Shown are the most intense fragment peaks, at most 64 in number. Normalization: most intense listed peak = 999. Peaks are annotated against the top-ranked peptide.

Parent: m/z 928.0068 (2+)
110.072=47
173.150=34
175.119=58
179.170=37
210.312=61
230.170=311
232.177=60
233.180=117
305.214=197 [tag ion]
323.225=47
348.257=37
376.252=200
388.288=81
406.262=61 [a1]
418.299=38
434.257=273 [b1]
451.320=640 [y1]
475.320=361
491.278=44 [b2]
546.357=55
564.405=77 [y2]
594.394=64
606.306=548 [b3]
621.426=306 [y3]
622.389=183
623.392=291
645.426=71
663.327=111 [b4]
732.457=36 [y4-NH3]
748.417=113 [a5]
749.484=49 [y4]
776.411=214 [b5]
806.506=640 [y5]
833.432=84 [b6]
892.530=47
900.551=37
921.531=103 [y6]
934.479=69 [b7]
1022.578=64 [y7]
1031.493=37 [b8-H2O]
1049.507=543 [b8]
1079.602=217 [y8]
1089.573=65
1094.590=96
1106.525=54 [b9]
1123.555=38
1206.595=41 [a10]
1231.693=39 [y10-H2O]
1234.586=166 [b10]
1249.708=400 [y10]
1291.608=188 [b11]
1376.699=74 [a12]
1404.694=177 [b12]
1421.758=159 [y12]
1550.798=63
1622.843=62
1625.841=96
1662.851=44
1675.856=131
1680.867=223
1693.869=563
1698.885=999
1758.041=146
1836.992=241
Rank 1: [TMTpro]-EGDGLGTDGQGIK[TMTpro] - confident, 99%
PTMs: a TMTpro tag on the N-terminus and a TMTpro tag on K13
Precursor error: +0.6 ppm
Explained intensity: 53%
Backbone bonds with an ion: 12 of 12
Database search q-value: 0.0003
Source protein: SURP and G-patch domain-containing protein 1 isoform X1 (SUGP1, A0A9F2QZC3)
Residues: 584-596
Species: Python bivittatus

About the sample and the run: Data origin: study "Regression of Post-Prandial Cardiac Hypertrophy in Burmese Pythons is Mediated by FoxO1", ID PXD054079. The analysed material came from Python bivittatus. Recorded for this sample: material: heart ventricle tissue; mixed: pooled feeding timepoints (TMT multiplex). The protease here was trypsin. Instrument used: Q Exactive HF-X. Fragment m/z values are singly charged equivalents where a charge could be assigned, and as recorded otherwise.